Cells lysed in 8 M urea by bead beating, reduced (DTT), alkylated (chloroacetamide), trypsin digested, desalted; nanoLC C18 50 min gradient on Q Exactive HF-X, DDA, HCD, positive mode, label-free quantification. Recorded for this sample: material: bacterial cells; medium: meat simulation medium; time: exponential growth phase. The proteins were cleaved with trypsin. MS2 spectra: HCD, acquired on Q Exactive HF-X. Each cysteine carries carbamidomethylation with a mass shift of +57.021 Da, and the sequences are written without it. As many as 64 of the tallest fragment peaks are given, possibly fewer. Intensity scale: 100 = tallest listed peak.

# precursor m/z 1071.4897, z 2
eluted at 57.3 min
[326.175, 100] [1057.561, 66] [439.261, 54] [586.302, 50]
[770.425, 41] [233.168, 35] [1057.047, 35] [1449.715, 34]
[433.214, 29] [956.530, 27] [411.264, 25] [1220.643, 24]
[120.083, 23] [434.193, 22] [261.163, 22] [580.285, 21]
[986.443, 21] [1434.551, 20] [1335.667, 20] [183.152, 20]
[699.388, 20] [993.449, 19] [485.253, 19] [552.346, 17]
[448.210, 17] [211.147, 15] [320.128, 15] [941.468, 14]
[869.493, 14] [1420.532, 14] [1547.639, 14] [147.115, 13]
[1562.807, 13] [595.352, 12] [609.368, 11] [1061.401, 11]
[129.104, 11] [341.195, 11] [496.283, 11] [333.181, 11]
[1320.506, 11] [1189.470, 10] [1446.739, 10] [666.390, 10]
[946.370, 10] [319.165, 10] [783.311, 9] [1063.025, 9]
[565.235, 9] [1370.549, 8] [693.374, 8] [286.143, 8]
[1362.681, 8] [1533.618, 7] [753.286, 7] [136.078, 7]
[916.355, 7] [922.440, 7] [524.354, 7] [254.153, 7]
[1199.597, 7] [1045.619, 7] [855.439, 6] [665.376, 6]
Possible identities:
  GVPLDIINMQDYGMM(+15.99)N(+0.98)GEK - 0.50
  GVPLDIINMQDYGM(+15.99)MN(+0.98)GEK - 0.45
The fragments leave the site open.
Explained peaks (first sequence):
[326.175, 100] [n/a] [1057.561, 66] [n/a] [439.261, 54] [n/a] [586.302, 50] [n/a]
[770.425, 41] [n/a] [233.168, 35] [n/a] [1057.047, 35] [n/a] [1449.715, 34] [n/a]
[433.214, 29] [n/a] [956.530, 27] [n/a] [411.264, 25] [n/a] [1220.643, 24] [n/a]
[120.083, 23] [n/a] [434.193, 22] [n/a] [261.163, 22] [n/a] [580.285, 21] [n/a]
[986.443, 21] [n/a] [1434.551, 20] [y12] [1335.667, 20] [n/a] [183.152, 20] [n/a]
[699.388, 20] [n/a] [993.449, 19] [y17^2] [485.253, 19] [n/a] [552.346, 17] [n/a]
[448.210, 17] [y4] [211.147, 15] [n/a] [320.128, 15] [n/a] [941.468, 14] [n/a]
[869.493, 14] [n/a] [1420.532, 14] [n/a] [1547.639, 14] [y13] [147.115, 13] [y1]
[1562.807, 13] [n/a] [595.352, 12] [b6] [609.368, 11] [n/a] [1061.401, 11] [y9]
[129.104, 11] [a2] [341.195, 11] [n/a] [496.283, 11] [n/a] [333.181, 11] [y3]
[1320.506, 11] [y11] [1189.470, 10] [y10] [1446.739, 10] [n/a] [666.390, 10] [n/a]
[946.370, 10] [y8] [319.165, 10] [n/a] [783.311, 9] [y7] [1063.025, 9] [n/a]
[565.235, 9] [n/a] [1370.549, 8] [y12-CH4SO] [693.374, 8] [n/a] [286.143, 8] [n/a]
[1362.681, 8] [n/a] [1533.618, 7] [n/a] [753.286, 7] [n/a] [136.078, 7] [Y immonium]
[916.355, 7] [n/a] [922.440, 7] [n/a] [524.354, 7] [n/a] [254.153, 7] [b3]
[1199.597, 7] [n/a] [1045.619, 7] [n/a] [855.439, 6] [n/a] [665.376, 6] [n/a]